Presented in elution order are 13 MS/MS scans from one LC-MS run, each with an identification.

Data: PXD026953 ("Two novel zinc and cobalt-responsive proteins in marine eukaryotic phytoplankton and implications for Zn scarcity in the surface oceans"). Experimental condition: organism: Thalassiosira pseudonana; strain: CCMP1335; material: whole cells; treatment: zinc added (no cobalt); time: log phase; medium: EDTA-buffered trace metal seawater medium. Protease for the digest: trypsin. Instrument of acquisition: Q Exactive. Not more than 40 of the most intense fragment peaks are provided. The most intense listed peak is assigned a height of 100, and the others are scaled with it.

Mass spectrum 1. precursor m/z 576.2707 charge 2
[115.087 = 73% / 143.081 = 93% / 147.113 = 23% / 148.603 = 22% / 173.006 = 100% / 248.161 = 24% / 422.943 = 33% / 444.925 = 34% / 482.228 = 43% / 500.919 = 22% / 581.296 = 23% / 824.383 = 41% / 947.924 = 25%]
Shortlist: {"AAGQDQVSM(+15.99)TK": "99%"}
Mass error: -1.7 ppm; Explained intensity: 58%
Interpreted peaks: y1 (147.113); y2 (248.161); y4 (482.228); y5 (581.296); y7 (824.383); b2 (143.081); a2 (115.087)

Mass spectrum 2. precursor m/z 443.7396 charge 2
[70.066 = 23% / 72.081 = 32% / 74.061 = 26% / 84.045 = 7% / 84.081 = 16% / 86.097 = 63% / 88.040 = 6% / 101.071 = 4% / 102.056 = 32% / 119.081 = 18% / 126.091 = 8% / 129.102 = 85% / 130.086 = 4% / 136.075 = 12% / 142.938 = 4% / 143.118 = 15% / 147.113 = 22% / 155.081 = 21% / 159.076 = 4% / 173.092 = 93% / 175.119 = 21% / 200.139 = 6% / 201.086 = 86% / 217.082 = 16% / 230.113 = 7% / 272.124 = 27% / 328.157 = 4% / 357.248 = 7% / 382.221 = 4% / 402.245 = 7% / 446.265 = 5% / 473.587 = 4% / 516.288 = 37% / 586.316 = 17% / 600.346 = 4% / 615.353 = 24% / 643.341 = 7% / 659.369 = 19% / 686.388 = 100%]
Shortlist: {"AEAVNNLR": "98%"}
Mass error: -2.5 ppm; Explained intensity: 59%
Interpreted peaks: y1 (175.119); y3 (402.245); y4 (516.288); y5 (615.353); y6 (686.388); b2 (201.086); b3 (272.124); a2 (173.092); imm(V) (72.081); imm(E-H2O) (84.045); imm(L/I) (86.097); imm(E) (102.056)

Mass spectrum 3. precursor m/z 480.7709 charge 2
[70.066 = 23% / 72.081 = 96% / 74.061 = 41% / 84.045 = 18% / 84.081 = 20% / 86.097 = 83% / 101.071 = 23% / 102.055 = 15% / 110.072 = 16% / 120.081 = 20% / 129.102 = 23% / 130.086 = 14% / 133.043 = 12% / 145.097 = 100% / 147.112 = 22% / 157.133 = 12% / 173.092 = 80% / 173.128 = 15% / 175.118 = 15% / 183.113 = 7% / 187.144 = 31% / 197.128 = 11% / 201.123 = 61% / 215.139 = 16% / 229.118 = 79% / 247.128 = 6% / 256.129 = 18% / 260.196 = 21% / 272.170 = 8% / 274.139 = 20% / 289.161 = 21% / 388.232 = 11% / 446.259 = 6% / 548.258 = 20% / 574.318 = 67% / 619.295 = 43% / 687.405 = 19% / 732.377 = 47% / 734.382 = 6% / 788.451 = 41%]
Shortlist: {"TATLGAGELK": "99%"}
Mass error: -1.6 ppm; Explained intensity: 55%
Interpreted peaks: y1 (147.112); y2 (260.196); y4 (446.259); y6 (574.318); y7 (687.405); y8 (788.451); b2 (173.092); b3 (274.139); y1-H2O (129.102); y1-NH3 (130.086); b3-H2O (256.129); a1 (74.061); a2 (145.097); int TL-CO (187.144); int TL-H2O (197.128); int TL (215.139); imm(E-H2O) (84.045); imm(K-NH3) (84.081); imm(L/I) (86.097); imm(E) (102.055)

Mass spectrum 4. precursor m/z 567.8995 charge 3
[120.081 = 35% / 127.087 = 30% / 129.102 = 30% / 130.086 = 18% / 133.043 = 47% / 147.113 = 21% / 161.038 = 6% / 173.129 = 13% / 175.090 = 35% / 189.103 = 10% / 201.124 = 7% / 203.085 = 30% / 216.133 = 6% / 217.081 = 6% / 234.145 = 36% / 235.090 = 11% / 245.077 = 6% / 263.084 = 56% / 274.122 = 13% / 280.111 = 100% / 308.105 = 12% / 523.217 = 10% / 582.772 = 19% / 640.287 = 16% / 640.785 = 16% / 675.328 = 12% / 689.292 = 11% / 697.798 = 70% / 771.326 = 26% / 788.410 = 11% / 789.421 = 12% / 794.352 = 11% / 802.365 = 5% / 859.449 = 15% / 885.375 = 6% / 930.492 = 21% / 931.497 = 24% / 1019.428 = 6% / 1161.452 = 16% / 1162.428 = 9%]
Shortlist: {"C(+57.02)FDDEQIRDC(+57.02)ESK": "99%"}
Mass error: -0.2 ppm; Explained intensity: 62%
Interpreted peaks: y1 (147.113); y2 (234.145); y4 (523.217); y6 (794.352); y9^2 (582.772); y10^2 (640.287); y11^2 (697.798); y12^2 (771.326); b2 (308.105); y1-H2O (129.102); y1-NH3 (130.086); y2-H2O (216.133); y11-NH3^2 (689.292); b9-H2O (1161.452); b9-NH3 (1162.428); a1 (133.043); a2 (280.111); int ES (217.081); int DE (245.077); imm(F) (120.081); y10^2 M+1 (640.785)
Probably mixed in: AMAAINDAVEK/2 at m/z 566.79, with b2 (203.085); b3 (274.122); y6 (675.328); y7 (788.410); y8 (859.449); y9 (930.492)

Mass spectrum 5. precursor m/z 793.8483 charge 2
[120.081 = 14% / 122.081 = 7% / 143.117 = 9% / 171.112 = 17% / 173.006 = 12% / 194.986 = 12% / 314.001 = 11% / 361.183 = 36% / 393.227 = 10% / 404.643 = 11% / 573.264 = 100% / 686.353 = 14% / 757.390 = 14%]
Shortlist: {"GLAGGDDEDALPDGER": "90%"}
Mass error: -2.2 ppm; Explained intensity: 71%
Interpreted peaks: y3 (361.183); y5 (573.264); y6 (686.353); y7 (757.390); b2 (171.112); a2 (143.117)

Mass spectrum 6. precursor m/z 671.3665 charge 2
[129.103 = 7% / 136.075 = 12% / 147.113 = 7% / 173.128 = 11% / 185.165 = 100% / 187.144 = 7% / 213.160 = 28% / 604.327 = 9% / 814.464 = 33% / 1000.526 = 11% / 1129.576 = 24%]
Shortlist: {"LVEDAPITIENK": "90%"}
Mass error: -0.2 ppm; Explained intensity: 88%
Interpreted peaks: y1 (147.113); y5 (604.327); y7 (814.464); y9 (1000.526); y10 (1129.576); b2 (213.160); y1-H2O (129.103); a2 (185.165)

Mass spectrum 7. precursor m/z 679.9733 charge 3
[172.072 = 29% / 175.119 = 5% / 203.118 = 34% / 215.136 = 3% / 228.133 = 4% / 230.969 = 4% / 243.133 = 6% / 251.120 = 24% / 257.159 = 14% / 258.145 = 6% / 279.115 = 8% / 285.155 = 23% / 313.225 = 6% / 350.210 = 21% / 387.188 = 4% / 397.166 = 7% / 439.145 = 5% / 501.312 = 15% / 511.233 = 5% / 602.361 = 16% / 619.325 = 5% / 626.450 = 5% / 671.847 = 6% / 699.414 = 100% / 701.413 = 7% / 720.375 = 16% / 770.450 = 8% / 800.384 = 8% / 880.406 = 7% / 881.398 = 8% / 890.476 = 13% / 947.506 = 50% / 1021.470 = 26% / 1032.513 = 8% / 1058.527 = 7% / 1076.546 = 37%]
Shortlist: {"FMC(+57.02)PC(+57.02)HGSQYAPTGAVVR": "90%"}
Mass error: -1.9 ppm; Explained intensity: 44%
Interpreted peaks: y1 (175.119); y5 (501.312); y6 (602.361); y7 (699.414); y7^2 (350.210); y8 (770.450); y13^2 (671.847); y15^2 (800.384); y16^2 (880.406); b2 (279.115); b3 (439.145); y2-NH3 (257.159); a2 (251.120); int GAV (228.133)

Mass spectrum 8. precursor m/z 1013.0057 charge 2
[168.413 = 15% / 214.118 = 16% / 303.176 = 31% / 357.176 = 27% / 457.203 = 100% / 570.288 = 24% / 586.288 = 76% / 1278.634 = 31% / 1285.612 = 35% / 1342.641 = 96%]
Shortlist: {"NVNEILGPAVIGM(+15.99)DPADQR": "90%"}
Mass error: -1.4 ppm; Explained intensity: 97%
Interpreted peaks: y2 (303.176); y5 (586.288); y12 (1285.612); y13 (1342.641); b2 (214.118); b4 (457.203); b5 (570.288); y13-CH4SO (1278.634); int NEI (357.176)

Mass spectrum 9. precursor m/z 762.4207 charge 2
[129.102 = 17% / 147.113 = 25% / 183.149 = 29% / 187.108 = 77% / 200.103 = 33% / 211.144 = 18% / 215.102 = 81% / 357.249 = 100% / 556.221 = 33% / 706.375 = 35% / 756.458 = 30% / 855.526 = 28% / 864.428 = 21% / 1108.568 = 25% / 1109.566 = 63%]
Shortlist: {"LPDDDLVGQTLPLK": "90%"}
Mass error: +1.7 ppm; Explained intensity: 46%
Interpreted peaks: y1 (147.113); y3 (357.249); y7 (756.458); y8 (855.526); b2 (211.144); b5 (556.221); y1-H2O (129.102); a2 (183.149)

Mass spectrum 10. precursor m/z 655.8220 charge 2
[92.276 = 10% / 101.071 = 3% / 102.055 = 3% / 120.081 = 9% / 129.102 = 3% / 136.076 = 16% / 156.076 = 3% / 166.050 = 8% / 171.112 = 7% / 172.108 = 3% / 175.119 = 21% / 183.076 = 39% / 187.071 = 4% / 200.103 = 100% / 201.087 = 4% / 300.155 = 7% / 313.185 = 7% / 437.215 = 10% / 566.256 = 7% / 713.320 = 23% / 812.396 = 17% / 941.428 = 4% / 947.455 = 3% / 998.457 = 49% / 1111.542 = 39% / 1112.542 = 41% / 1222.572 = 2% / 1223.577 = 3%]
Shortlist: {"AQLGEVFEFDR": "99%"}
Mass error: -0.6 ppm; Explained intensity: 90%
Interpreted peaks: y1 (175.119); y3 (437.215); y4 (566.256); y5 (713.320); y6 (812.396); y7 (941.428); y8 (998.457); y9 (1111.542); b2 (200.103); b3 (313.185); y10-NH3 (1222.572); b2-NH3 (183.076); a2 (172.108); int LG (171.112); int GE (187.071); int LGE (300.155); imm(Q) (101.071); imm(E) (102.055); imm(F) (120.081); y9 M+1 (1112.542); y10-NH3 M+1 (1223.577)

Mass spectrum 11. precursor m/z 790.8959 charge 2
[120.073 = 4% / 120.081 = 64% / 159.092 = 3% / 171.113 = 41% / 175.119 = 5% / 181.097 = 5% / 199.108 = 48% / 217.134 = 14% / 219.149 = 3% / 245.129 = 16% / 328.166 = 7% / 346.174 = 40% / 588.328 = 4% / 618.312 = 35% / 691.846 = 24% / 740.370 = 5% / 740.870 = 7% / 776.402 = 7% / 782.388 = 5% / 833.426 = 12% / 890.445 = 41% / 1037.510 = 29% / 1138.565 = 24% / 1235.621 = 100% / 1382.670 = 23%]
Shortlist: {"TPFPTFGGSTGGWLR": "99%"}
Mass error: -0.7 ppm; Explained intensity: 99%
Interpreted peaks: y1 (175.119); y5 (588.328); y7 (776.402); y8 (833.426); y9 (890.445); y10 (1037.510); y11 (1138.565); y12 (1235.621); y12^2 (618.312); y13 (1382.670); y13^2 (691.846); y14^2 (740.370); b2 (199.108); b3 (346.174); b2-H2O (181.097); b3-H2O (328.166); a2 (171.113); parent-NH3^2 (782.388); int PF-CO (217.134); int PF (245.129); imm(F) (120.081); imm(W) (159.092); y14^2 M+1 (740.870)

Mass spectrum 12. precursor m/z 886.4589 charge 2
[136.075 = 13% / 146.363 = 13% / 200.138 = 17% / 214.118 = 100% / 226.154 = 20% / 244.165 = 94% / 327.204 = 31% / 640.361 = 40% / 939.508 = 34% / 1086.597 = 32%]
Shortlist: {"VNLTEEFGELPDALPK": "90%"}
Mass error: -0.4 ppm; Explained intensity: 89%
Interpreted peaks: y2 (244.165); y6 (640.361); y9 (939.508); y10 (1086.597); b2 (214.118); b3 (327.204); y2-H2O (226.154)

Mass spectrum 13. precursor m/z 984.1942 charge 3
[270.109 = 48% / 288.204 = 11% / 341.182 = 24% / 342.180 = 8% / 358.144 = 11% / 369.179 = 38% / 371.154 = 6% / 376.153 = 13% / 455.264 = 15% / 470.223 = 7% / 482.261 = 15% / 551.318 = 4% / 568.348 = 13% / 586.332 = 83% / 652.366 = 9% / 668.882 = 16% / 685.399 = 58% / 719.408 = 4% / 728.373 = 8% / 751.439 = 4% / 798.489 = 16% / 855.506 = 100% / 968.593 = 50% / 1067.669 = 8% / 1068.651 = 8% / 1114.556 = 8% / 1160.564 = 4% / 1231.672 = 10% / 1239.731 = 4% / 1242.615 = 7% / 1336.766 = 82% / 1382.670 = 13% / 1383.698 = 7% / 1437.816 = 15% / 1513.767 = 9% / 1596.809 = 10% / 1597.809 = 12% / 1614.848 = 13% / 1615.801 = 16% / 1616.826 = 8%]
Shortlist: {"GVGQIIC(+57.02)GTVEQGTLTPGDVIGIVPSNLR": "99%"}
Mass error: +0.5 ppm; Explained intensity: 82%
Interpreted peaks: y2 (288.204); y5 (586.332); y6 (685.399); y7 (798.489); y8 (855.506); y9 (968.593); y10 (1067.669); y13 (1336.766); y13^2 (668.882); y14 (1437.816); y14^2 (719.408); b4 (342.180); b5 (455.264); b6 (568.348); b7 (728.373); b11 (1114.556); b12 (1242.615); b15 (1513.767); b6-NH3 (551.318); b14-H2O (1382.670); b16-H2O (1596.809); b16-NH3 (1597.809); int PGD (270.109); int PGDV (369.179); int PGDVI (482.261)